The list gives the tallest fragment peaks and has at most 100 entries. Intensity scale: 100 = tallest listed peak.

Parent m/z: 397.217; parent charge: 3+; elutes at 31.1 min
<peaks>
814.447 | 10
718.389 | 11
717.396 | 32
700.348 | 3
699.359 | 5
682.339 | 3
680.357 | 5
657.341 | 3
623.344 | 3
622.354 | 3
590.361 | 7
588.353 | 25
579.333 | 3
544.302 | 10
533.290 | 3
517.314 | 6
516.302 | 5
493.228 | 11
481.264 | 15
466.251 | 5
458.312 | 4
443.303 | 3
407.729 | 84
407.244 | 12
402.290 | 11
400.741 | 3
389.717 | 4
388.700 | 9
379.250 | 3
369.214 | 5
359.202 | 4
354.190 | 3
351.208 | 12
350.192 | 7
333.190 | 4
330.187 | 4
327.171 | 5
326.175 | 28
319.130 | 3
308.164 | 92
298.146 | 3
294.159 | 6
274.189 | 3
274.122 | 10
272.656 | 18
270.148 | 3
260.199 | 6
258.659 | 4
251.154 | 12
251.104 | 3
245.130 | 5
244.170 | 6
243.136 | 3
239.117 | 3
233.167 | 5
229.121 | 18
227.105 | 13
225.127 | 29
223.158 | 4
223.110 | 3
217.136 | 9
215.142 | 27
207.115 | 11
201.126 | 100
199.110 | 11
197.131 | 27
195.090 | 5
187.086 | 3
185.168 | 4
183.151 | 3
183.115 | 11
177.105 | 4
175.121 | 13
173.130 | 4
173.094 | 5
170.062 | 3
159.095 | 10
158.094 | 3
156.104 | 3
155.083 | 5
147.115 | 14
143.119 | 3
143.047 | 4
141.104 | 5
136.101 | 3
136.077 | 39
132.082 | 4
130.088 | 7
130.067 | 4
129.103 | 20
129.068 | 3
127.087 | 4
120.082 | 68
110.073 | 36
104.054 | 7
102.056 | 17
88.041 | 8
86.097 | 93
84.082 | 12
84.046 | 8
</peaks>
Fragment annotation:
84.046 → imm. E-H2O
84.082 → imm. K-NH3
86.097 → imm. L/I
88.041 → a1
102.056 → imm. E
120.082 → imm. F
158.094 → y1-NH3
175.121 → y1
199.110 → int PE-CO
201.126 → a2
217.136 → int FP-CO
227.105 → int PE
229.121 → b2
245.130 → int FP
274.189 → y2
298.146 → int PEA
359.202 → y6++
402.290 → y3
407.729 → y7++
481.264 → y8++
517.314 → y4
588.353 → y5
717.396 → y6
814.447 → y7
Call: DLFPEADKVR 99%
Modified residues: none | Monoisotopic mass: 1188.6139 Da | Backbone bonds with an ion: 8 of 9 | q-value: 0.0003 | Measured neutral mass: 1188.629 Da | Order taken from the database: D1-L2

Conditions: The sample was sourced from Homo sapiens. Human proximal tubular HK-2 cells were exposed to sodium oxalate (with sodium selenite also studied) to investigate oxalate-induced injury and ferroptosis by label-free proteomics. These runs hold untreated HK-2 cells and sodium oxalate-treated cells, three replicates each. Sample conditions: strain: HK-2; material: cells. Protease used: trypsin. MS/MS on Q Exactive, fragmentation by HCD.